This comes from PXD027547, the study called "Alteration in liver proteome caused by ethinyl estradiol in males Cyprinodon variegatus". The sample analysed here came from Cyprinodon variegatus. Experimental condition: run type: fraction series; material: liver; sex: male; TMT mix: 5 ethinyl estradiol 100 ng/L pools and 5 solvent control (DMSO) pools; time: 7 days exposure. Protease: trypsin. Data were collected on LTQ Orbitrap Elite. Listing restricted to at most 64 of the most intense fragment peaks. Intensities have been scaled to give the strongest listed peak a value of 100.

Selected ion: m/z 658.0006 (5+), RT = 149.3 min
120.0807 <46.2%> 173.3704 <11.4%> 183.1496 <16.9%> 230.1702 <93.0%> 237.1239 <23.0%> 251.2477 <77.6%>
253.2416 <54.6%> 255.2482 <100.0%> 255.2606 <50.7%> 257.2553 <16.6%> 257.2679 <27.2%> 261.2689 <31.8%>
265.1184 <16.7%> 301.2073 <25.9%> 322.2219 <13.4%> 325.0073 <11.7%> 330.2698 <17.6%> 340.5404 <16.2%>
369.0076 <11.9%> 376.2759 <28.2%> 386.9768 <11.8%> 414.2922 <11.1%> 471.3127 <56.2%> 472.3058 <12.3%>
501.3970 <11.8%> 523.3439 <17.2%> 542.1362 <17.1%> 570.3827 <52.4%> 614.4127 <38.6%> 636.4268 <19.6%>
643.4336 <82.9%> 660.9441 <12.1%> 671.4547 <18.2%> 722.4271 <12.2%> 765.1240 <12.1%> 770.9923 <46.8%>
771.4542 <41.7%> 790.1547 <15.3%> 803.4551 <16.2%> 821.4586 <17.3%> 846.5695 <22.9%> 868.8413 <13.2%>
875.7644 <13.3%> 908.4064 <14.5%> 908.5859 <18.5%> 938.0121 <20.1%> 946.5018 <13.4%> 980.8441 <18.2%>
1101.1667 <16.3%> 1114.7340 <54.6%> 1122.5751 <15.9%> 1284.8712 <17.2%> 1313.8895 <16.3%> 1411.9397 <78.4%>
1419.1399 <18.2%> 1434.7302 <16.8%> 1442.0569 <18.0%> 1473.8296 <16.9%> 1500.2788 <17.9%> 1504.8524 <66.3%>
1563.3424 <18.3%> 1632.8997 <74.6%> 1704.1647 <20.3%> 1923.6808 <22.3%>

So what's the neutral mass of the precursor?
3284.967 Da [(m/z − 1.00728) × 5].

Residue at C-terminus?
K, that is, lysine.

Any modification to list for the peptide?
Yes. Mods: a TMT 6/10/11-plex tag on the N-terminus, a TMT 6/10/11-plex tag on K9, a TMT 6/10/11-plex tag on K18 and a TMT 6/10/11-plex tag on K22.

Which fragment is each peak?
376.2759 y1 +K(+229.16)
643.4336 y4 +PGL
322.2219 y4++
1114.7340 y6 +NK(+229.16)
614.4127 y7++ +L
1411.9397 y9 +AI
770.9923 y10++ +E
790.1547 y15+++
301.2073 b1 +(+229.16)-A
414.2922 b2 +I
471.3127 b3 +G
570.3827 b4 +V
771.4542 b6 +SN
1504.8524 b10
1632.8997 b11 +Q
472.3058 NK(+229.16) internal
120.0807 imm. F
230.1702 tag ion

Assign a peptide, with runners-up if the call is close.
1. (+229.16)-AIGVSNFNK(+229.16)DQIEAILNK(+229.16)PGLK(+229.16) (prob. 0.99)

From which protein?
aldose reductase (A0A3Q2FHM3), residues 156 to 177.

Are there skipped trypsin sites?
1 found, after K9.